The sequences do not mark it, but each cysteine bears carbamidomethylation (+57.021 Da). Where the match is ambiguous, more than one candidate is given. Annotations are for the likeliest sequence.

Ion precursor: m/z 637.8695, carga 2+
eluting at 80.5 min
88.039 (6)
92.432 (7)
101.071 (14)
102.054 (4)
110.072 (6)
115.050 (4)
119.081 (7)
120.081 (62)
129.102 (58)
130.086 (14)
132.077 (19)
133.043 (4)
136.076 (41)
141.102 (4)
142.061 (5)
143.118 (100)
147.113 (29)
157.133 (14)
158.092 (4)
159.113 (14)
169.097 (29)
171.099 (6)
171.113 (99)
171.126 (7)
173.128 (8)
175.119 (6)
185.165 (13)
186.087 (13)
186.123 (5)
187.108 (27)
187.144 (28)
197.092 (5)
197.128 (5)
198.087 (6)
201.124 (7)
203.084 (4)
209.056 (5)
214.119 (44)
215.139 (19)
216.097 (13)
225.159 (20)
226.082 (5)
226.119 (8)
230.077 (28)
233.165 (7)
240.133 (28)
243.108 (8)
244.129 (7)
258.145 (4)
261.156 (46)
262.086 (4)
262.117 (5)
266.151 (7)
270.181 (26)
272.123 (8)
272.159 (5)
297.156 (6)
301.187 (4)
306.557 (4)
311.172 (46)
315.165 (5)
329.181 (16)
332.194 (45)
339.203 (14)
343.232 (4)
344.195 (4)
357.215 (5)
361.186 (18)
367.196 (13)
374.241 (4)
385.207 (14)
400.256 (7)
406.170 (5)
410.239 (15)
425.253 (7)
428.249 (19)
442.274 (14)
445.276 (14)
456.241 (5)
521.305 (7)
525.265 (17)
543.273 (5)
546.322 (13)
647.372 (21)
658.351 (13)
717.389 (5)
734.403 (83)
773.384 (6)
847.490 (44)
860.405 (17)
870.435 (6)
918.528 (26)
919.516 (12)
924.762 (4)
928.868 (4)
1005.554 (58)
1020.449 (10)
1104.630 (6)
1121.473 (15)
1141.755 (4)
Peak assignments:
- y1 +K, 147.113
- y2 +N, 261.156
- y3 +A, 332.194
- y4 +I, 445.276
- y5 +T, 546.322
- y6 +T, 647.372
- y7 +S, 734.403
- y8 +I, 847.490
- y9 +A, 918.528
- y10 +S, 1005.554
- y11 +V, 1104.630
- b2 +GL, 171.113
- b3 +V, 270.181
- b4 +S, 357.215
- b5 +A, 428.249
- y1-H2O, 129.102
- y1-NH3, 130.086
- y2-NH3, 244.129
- y3-NH3, 315.165
- b4-H2O, 339.203
- b5-H2O, 410.239
- a2, 143.118
- a5, 400.256
- AN-CO internal, 158.092
- VS-CO internal, 159.113
- VS-H2O internal, 169.097
- IS-CO internal, 173.128
- AN internal, 186.087
- VS internal, 187.108
- TI-CO internal, 187.144
- TI-H2O internal, 197.128
- IS internal, 201.124
- TI internal, 215.139
- VSA-H2O internal, 240.133
- VSA internal, 258.145
- SAI internal, 272.159
Possible identities:
* GLVSAISTTIANK - confident
Formula: C55H99N15O19; Calculated mass: 1273.7242 Da; Precursor mass error: +0.2 ppm; Bond coverage: 11 of 12; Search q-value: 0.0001; Measured neutral mass: 1273.724 Da; Residues whose order the peaks leave open: G1-L2

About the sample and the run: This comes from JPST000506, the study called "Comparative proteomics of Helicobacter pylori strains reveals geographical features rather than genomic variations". Experimental condition: organism: Helicobacter pylori. Enzyme used for proteolysis: trypsin.